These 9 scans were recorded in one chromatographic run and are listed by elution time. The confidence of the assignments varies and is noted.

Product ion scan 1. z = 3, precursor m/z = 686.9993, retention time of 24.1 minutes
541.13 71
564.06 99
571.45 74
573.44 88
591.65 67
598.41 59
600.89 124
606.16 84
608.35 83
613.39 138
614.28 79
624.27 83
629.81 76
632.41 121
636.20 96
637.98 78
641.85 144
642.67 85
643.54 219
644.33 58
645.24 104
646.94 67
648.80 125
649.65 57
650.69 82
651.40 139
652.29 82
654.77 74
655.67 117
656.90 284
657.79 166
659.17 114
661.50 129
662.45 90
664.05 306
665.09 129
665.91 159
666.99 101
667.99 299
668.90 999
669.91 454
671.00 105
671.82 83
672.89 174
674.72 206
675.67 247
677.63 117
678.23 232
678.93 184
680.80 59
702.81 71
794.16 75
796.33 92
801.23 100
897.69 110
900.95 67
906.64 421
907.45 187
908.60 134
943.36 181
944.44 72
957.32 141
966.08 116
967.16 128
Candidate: KDTKEIYTHFTC(cam)ATDTK
Estimated probability: 99%
Measured neutral mass: 2057.976 Da
Identified fragments: 672.89 -> y11++, 794.16 -> y13++, 796.33 -> y7, 906.64 -> b15++, 943.36 -> y8, 944.44 -> y8 isotope, 966.08 -> y16++

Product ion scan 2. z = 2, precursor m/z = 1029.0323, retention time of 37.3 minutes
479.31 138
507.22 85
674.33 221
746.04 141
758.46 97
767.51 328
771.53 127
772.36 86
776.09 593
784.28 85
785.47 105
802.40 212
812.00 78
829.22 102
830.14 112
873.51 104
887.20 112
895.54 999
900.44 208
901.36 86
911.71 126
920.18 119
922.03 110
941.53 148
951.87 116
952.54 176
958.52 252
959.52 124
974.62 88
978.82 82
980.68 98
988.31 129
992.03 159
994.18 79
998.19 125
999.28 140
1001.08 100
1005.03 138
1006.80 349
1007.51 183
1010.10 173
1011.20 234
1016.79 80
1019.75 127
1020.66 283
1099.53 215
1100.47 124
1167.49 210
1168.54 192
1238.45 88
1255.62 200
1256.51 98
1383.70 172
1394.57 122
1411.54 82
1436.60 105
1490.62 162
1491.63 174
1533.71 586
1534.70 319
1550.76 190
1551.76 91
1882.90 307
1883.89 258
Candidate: GPLPAAPPTAPERQPSWER
Estimated probability: 99%
Protein match: Reticulon-4 (Rtn4, Q99P72); Location: 90-108; Measured neutral mass: 2056.050 Da
Identified fragments: 479.31 -> a6, 507.22 -> b6, 674.33 -> y5, 776.09 -> y13++, 802.40 -> y6 or b9, 873.51 -> b10, 895.54 -> y16++, 941.53 -> y7-NH3, 952.54 -> b11-H2O, 958.52 -> y7, 959.52 -> y7 isotope, 1099.53 -> b12, 1100.47 -> b12 isotope, 1167.49 -> y9-NH3, 1168.54 -> y9-NH3 isotope, 1255.62 -> y10 or b13, 1383.70 -> b14, 1533.71 -> y13-NH3, 1534.70 -> y13-NH3 isotope, 1550.76 -> y13, 1551.76 -> y13 isotope, 1882.90 -> b18, 1883.89 -> b18 isotope

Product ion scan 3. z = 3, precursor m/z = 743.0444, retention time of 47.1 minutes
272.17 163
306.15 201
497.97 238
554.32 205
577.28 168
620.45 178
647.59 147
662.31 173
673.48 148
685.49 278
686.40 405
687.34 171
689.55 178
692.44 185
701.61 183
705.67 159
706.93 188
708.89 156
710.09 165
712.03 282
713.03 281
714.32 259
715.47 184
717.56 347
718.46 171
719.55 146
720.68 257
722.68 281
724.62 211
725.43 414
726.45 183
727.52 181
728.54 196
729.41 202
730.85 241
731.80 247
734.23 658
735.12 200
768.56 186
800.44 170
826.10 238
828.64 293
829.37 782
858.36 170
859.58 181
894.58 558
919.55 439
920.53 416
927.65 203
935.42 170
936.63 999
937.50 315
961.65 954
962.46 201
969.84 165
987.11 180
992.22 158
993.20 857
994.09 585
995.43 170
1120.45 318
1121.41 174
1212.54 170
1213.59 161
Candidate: VAGKPQYLHIGEEIDGVDMR
Estimated probability: 90%
Protein match: Cell migration-inducing and hyaluronan-binding protein (Cemip, Q8BI06); Location: 469-488; Measured neutral mass: 2226.111 Da
Identified fragments: 306.15 -> y2, 497.97 -> b9++, 554.32 -> b10++, 577.28 -> y5, 647.59 -> b12++, 692.44 -> y6, 712.03 -> b13++, 768.56 -> b14++, 826.10 -> b15++, 936.63 -> y16++, 961.65 -> b18++, 1120.45 -> y10, 1121.41 -> y10 isotope

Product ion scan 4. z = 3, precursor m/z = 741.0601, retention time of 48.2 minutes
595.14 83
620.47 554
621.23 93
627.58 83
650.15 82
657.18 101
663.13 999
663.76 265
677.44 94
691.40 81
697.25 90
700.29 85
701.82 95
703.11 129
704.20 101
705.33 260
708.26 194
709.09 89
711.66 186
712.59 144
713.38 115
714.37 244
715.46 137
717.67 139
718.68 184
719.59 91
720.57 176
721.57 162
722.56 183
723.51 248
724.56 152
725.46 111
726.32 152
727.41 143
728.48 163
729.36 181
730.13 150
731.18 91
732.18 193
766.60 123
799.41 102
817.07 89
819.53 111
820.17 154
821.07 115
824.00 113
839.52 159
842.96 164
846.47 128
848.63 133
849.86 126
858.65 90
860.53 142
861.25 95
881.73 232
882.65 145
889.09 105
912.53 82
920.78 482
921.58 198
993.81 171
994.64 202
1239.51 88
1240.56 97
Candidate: SFPKDDASKPVHLTAFLGYK
Estimated probability: 80%
Measured neutral mass: 2220.158 Da
Identified fragments: 663.13 -> y18+++, 766.60 -> y14++, 799.41 -> y7, 824.00 -> y15++, 881.73 -> y16++, 912.53 -> y8

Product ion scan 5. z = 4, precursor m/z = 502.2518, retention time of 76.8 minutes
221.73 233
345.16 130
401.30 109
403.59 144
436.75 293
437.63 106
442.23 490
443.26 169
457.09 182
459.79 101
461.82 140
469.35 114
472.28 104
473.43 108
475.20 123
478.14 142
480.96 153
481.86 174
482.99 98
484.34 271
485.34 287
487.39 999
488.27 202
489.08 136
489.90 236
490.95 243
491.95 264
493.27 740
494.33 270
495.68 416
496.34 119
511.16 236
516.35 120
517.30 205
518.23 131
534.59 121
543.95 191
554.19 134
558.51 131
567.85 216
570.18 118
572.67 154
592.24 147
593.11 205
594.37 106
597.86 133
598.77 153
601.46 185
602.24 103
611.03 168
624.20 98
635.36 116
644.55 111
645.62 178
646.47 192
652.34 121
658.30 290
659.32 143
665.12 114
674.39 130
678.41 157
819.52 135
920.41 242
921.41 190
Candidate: VNPTVFFDITADDEPLGR
Estimated probability: 99%
Protein match: Peptidyl-prolyl cis-trans isomerase A (Ppia, P17742); Location: 2-19; Measured neutral mass: 2004.978 Da
Identified fragments: 345.16 -> y3, 442.23 -> y4, 443.26 -> y4 isotope, 487.39 -> y9++, 493.27 -> b5-H2O, 494.33 -> b5-H2O isotope, 511.16 -> b5, 517.30 -> b9++, 543.95 -> y10++, 567.85 -> b10++, 601.46 -> y11++, 658.30 -> b6, 659.32 -> b6 isotope, 920.41 -> b8

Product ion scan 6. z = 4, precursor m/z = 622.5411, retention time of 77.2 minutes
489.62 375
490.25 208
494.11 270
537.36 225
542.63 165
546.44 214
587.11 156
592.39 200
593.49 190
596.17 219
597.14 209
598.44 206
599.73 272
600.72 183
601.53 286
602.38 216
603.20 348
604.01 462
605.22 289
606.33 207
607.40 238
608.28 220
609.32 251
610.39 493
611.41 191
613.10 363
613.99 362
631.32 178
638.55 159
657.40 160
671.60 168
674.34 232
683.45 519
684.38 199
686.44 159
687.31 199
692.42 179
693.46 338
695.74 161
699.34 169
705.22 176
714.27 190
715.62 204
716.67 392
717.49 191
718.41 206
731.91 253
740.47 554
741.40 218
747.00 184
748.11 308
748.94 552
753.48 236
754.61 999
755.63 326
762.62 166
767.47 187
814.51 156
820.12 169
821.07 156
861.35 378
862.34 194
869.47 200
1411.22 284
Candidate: LLLAGYDDFNC(cam)NIWDAMKGDR
Estimated probability: 99%
Protein match: Guanine nucleotide-binding protein G(I)/G(S)/G(T) subunit beta-2 (Gnb2, P62880); Location: 284-304; Measured neutral mass: 2486.135 Da
Identified fragments: 494.11 -> y12+++, 546.44 -> y9++, 603.20 -> y10++, 631.32 -> b6, 674.34 -> y16+++ or y11-H2O++, 683.45 -> y11++, 716.67 -> y18+++, 740.47 -> y12++, 754.61 -> y19+++, 861.35 -> b8, 862.34 -> b8 isotope

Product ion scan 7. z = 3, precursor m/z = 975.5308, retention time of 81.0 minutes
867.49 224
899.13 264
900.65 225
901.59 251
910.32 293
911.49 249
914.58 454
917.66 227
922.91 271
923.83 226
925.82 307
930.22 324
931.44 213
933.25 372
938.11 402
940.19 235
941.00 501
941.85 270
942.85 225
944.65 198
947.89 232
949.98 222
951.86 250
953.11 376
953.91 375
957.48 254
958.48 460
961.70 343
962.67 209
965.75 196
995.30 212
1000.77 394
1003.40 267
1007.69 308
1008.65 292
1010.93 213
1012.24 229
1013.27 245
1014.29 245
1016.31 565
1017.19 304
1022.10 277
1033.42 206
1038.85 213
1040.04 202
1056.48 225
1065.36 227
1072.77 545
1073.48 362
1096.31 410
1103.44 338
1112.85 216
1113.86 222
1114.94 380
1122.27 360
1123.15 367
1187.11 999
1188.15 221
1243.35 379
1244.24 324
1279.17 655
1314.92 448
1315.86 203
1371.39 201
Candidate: IAIAALEVLEEENLAENADKMGAILRK
Estimated probability: 90%
Protein match: Ornithine aminotransferase, mitochondrial (Oat, P29758); Location: 332-358; Measured neutral mass: 2923.571 Da
Identified fragments: 938.11 -> y26+++, 1016.31 -> y18++, 1072.77 -> y19++, 1122.27 -> y20++, 1187.11 -> y21++, 1243.35 -> y22++, 1279.17 -> y23++

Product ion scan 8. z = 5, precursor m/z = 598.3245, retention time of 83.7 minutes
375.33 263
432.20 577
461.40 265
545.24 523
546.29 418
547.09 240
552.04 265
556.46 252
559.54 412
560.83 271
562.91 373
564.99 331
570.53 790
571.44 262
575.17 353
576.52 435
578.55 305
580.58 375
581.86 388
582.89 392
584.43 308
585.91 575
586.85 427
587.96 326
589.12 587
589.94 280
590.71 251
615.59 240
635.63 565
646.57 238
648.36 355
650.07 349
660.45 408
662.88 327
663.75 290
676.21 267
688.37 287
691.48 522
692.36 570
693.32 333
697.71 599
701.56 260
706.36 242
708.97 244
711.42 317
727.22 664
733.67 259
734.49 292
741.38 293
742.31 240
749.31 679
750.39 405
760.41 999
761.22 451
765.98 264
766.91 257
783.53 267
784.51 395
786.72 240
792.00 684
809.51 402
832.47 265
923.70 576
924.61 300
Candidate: LPFKPTTPVIMVGPGTGVAPFMGFIQER
Estimated probability: 90%
Protein match: NADPH--cytochrome P450 reductase (Por, P37040); Location: 520-547; Measured neutral mass: 2986.586 Da
Identified fragments: 375.33 -> y6++, 432.20 -> y3, 545.24 -> y4, 662.88 -> b12++, 691.48 -> b13++, 692.36 -> y5, 693.32 -> y5 isotope, 749.31 -> y6, 750.39 -> y6 isotope, 832.47 -> y16++

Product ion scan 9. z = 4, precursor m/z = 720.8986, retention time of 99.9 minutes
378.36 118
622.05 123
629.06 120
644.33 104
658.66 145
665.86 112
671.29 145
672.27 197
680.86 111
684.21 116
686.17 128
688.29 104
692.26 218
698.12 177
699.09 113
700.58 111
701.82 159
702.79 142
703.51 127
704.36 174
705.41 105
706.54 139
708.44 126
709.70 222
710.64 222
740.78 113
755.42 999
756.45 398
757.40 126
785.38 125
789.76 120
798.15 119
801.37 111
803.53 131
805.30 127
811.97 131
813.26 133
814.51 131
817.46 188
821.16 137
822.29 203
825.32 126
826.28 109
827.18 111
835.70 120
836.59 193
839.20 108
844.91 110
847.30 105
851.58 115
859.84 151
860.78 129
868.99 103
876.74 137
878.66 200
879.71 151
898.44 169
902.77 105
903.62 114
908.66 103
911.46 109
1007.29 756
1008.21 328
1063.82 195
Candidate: STSVVEQGGIQTVDQLIKELPELLQR
Estimated probability: 90%
Protein match: Programmed cell death 6-interacting protein (Pdcd6ip, Q9WU78); Location: 421-446; Measured neutral mass: 2879.565 Da
Identified fragments: 755.42 -> y6, 756.45 -> y6 isotope, 798.15 -> y13++, 878.66 -> b17++, 1007.29 -> b19++, 1063.82 -> b20++

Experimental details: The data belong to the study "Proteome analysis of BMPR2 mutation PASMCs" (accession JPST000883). Sample: Mus musculus. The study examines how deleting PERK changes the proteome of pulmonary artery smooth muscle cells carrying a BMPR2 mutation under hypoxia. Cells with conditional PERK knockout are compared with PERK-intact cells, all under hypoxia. Conditions of this sample: material: pulmonary artery smooth muscle cells; treatment: hypoxia. Proteolysis: trypsin. The mass spectrometer used for acquisition was Orbitrap Fusion ETD. Expect fragment mass errors of up to 0.5 m/z.